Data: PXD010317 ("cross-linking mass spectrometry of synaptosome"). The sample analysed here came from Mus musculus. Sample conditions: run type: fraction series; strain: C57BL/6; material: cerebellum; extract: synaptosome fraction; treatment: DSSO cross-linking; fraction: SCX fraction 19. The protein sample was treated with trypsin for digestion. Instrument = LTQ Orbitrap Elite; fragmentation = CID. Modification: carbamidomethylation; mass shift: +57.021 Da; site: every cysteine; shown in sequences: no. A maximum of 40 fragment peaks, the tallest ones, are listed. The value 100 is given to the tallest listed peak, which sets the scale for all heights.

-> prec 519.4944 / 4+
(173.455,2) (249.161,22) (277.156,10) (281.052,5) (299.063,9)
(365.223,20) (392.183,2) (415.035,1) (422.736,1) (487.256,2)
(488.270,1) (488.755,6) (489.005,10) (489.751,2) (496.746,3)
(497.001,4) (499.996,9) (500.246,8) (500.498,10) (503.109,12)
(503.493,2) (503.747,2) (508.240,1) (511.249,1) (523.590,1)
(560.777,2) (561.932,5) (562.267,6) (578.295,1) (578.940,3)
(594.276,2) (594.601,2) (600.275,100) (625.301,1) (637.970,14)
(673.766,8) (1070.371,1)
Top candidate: YLDDRYEM[Oxidation]EDGRVIER
Confidence in the match: 99%
Modifications: oxidation on M8; Elemental formula: C87H135N25O32S; Calculated monoisotopic mass: 2073.9426 Da; Protein: Adenylate cyclase type 9 (Adcy9, P51830); Location: 538-553; Species: Mus musculus; Neutral mass: 2073.948 Da
Peak identities:
- 365.223: y6++
- 422.736: y7++
- 487.256: y8++
- 560.777: y9++
- 625.301: y10++
- 523.590: y12+++
- 561.932: y13+++
- 600.275: y14+++
- 637.970: y15+++
- 277.156: b2+
- 392.183: b3+
- 673.766: b10++
- 249.161: a2+
- 503.493: prec-CH4SO++++
- 500.246: internal LDDR
- 503.747: prec-CH4SO++++ isotope
- 562.267: y13+++ isotope